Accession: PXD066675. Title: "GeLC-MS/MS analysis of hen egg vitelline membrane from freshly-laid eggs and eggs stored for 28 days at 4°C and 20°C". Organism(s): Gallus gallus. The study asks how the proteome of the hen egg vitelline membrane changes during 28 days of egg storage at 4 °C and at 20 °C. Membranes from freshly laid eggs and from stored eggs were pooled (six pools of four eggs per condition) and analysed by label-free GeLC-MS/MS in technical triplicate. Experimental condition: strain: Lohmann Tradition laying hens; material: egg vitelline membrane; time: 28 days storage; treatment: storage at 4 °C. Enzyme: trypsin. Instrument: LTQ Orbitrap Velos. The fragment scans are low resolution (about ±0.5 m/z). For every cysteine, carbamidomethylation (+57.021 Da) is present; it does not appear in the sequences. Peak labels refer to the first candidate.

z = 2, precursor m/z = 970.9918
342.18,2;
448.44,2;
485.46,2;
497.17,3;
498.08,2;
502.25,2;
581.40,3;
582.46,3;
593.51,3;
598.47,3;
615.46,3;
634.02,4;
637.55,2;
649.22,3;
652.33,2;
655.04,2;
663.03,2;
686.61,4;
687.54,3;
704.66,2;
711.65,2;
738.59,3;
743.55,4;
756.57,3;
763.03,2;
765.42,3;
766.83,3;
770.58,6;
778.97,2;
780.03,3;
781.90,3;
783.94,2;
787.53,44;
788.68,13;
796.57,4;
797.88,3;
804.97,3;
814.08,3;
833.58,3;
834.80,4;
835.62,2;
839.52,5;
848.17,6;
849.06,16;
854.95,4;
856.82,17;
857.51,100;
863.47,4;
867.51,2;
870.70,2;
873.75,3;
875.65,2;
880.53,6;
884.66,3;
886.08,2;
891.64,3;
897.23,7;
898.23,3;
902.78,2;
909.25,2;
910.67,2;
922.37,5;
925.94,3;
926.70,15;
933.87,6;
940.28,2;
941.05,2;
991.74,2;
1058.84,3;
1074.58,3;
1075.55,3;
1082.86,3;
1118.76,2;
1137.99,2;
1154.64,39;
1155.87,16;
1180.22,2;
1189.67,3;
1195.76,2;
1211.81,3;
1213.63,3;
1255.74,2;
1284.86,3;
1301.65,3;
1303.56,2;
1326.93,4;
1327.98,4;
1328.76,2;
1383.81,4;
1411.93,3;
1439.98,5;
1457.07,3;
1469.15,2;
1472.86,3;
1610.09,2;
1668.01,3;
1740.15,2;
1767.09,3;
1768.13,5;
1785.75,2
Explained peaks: no assignments
Top candidate: no reliable match
Observed mass: 1939.969 Da